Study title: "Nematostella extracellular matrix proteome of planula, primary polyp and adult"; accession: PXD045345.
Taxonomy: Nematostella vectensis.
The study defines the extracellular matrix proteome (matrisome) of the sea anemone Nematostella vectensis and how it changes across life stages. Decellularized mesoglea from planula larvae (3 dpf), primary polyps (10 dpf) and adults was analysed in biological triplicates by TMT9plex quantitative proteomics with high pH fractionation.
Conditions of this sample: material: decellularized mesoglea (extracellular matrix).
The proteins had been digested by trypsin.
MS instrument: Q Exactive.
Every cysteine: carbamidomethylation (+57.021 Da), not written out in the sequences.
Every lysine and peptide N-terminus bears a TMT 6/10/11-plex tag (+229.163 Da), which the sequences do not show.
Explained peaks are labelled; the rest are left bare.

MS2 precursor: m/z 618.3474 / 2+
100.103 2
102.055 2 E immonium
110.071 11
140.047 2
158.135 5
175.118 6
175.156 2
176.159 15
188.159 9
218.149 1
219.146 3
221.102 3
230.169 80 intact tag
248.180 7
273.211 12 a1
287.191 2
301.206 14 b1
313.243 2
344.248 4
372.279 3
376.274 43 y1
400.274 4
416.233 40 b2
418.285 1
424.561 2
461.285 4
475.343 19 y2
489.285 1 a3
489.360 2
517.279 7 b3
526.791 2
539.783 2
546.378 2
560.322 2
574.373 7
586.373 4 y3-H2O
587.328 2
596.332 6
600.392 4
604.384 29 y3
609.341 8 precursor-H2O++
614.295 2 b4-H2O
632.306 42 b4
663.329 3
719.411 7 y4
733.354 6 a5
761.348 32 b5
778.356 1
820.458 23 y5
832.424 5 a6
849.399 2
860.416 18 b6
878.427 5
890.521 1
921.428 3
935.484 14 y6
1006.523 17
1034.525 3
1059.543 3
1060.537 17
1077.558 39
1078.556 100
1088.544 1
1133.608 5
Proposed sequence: ADTDEVK [secure]
Elemental formula: C47[13C]8H92N10[15N]2O19
Calculated monoisotopic mass: 1234.6811 Da
Precursor mass error: -0.7 ppm
Matched intensity: 56%
Bond coverage: 6 of 6
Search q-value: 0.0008
Order taken from the database: none